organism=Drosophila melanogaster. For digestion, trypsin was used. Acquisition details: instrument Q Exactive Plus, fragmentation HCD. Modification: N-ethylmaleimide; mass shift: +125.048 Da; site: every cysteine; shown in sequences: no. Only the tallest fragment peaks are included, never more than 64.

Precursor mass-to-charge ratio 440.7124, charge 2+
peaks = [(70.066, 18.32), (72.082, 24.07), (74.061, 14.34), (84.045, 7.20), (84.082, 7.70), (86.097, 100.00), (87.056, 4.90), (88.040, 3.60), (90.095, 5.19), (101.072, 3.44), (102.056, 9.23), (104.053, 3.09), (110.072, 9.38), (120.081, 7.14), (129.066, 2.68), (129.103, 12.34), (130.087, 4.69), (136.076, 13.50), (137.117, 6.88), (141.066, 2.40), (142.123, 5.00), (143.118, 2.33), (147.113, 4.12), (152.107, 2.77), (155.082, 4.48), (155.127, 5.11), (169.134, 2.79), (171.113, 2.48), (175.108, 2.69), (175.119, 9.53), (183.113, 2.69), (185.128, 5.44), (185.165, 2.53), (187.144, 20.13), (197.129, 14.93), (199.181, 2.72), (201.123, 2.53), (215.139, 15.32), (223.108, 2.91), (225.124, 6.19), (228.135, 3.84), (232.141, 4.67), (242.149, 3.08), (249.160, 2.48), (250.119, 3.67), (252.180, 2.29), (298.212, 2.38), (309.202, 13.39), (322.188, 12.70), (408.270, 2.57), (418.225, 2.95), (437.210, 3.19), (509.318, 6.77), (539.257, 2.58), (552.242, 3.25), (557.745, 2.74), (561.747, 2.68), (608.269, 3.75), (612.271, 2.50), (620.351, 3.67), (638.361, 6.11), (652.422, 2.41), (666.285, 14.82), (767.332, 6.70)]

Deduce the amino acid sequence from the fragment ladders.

The precursor has m/z 440.7124 and charge 2+, which gives a neutral mass of 879.410 Da.

Start at 19.018 (water plus a proton) and follow the y series from the C-terminus:
y1 175.119: +156.101 = R
y2 322.188: +147.069 = F
y3 437.210: +115.022 = D
y4 552.242: +115.032 = D
y5 666.285: +114.043 = N
y6 767.332: +101.047 = T
From the last y ion up to MH+: 113.09 = L/I

So the match is LTNDDFR, and its mass works out to 879.409 Da. The ladders do not distinguish L from I.

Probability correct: 0.99
Annotated peaks: y1 175.119 | y2 322.188 | y3 437.210 | y4 552.242 | y5 666.285 | y6 767.332 | b2 215.139 | b2-H2O 197.129 | a2 187.144 | immonium T 74.061 | immonium L/I 86.097 | immonium N 87.056 | immonium D 88.040 | immonium F 120.081